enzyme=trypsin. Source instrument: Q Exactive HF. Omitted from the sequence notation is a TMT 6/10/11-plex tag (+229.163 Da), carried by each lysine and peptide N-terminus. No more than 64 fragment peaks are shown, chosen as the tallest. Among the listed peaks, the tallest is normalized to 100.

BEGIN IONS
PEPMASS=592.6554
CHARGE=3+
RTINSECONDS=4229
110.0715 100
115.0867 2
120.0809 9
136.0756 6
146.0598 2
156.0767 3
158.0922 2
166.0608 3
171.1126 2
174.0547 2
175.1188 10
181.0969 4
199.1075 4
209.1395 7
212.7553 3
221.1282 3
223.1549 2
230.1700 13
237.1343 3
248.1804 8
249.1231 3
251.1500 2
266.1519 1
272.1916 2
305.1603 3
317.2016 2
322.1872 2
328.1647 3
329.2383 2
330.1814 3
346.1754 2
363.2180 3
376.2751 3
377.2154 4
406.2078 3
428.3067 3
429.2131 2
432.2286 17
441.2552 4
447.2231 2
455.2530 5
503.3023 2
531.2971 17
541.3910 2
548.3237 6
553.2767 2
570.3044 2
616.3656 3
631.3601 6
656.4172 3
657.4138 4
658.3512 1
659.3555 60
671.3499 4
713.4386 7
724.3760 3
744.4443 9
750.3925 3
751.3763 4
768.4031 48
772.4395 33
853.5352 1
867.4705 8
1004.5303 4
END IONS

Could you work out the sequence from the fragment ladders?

Charge 3+ and m/z 592.6554 put the neutral mass of the precursor at 1774.944 Da.

y series from the C-terminal end, starting value H2O + H+ (19.018):
y1 175.1188: +156.1010 = R
y2 322.1872: +147.0684 = F
y4 570.3044: +248.1172 = a gap (could be F + T, in either order)
y5 671.3499: +101.0455 = T
y6 768.4031: +97.0532 = P
y7 867.4705: +99.0674 = V
y8 1004.5303: +137.0598 = H
From the last y ion up to MH+: 771.42 = a stretch of undetermined residues

b ladder from the N-terminus, baseline proton = 1.007:
b1 317.2016: +316.1943 = S with the terminal +229.16
b2 432.2286: +115.0270 = D
b3 531.2971: +99.0685 = V
b4 659.3555: +128.0584 = Q
b5 772.4395: +113.0840 = L/I

From these steps alone: SDVQLHVPT<gap 248.1172>FR. L = Leu or Ile.

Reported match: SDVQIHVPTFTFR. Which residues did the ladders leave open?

FT accounts for the 248.1172 gap (calc. 248.116).
Its calculated mass is 1774.957 Da, and the precursor gives 1774.944.

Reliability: confident, 99%
Peak annotations: 175.1188 is y1, 322.1872 is y2, 570.3044 is y4, 671.3499 is y5, 768.4031 is y6, 867.4705 is y7, 1004.5303 is y8, 317.2016 is b1, 432.2286 is b2, 531.2971 is b3, 659.3555 is b4, 772.4395 is b5, 455.2530 is b6^2, 158.0922 is y1-NH3, 305.1603 is y2-NH3, 406.2078 is y3-NH3, 553.2767 is y4-NH3, 750.3925 is y6-H2O, 751.3763 is y6-NH3, 503.3023 is a3, 631.3601 is a4, 744.4443 is a5, 171.1126 is internal PT-CO, 181.0969 is internal PT-H2O, 199.1075 is internal PT, 209.1395 is internal HV-CO, 221.1282 is internal TF-CO, 223.1549 is internal IH-CO, 237.1343 is internal HV, 249.1231 is internal TF, 251.1500 is internal IH, 328.1647 is internal PTF-H2O, 346.1754 is internal PTF, 447.2231 is internal PTFT, 110.0715 is immonium H, 120.0809 is immonium F, 230.1700 is whole tag